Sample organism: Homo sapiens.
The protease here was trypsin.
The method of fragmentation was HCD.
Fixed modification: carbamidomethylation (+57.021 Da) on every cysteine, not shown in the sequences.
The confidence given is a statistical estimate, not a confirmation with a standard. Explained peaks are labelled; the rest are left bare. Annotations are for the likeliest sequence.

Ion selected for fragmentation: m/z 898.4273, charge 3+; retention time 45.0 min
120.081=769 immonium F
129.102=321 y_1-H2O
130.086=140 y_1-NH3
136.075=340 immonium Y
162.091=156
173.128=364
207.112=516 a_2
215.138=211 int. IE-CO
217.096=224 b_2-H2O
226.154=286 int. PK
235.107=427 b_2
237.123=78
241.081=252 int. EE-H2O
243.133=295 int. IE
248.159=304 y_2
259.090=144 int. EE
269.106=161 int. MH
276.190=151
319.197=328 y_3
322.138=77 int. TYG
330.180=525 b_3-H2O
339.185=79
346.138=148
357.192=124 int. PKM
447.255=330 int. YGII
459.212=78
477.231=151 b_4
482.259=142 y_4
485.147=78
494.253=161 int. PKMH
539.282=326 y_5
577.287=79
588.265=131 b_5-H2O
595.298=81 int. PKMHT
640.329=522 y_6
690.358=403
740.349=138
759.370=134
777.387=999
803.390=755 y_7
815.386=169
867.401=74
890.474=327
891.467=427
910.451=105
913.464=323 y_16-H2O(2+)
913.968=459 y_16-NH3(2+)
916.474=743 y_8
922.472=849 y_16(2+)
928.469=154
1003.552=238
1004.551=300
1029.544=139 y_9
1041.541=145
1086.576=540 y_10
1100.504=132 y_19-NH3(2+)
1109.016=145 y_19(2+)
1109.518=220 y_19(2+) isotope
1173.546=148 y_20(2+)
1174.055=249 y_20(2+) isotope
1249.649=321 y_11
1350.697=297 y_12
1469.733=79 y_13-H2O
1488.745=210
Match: FSIEEEDPKMHTYGIIYTGYATK
Confidence in the match: high
Close rivals: none found
Formula: C123H181N27O39S | Theoretical neutral mass: 2692.2731 Da | Precursor mass error: -4.8 ppm | Species: Homo sapiens | Measured neutral mass: 2692.260 Da | Stretches of unproven order: F1-S2, E5-D7, P8-H11, T22-K23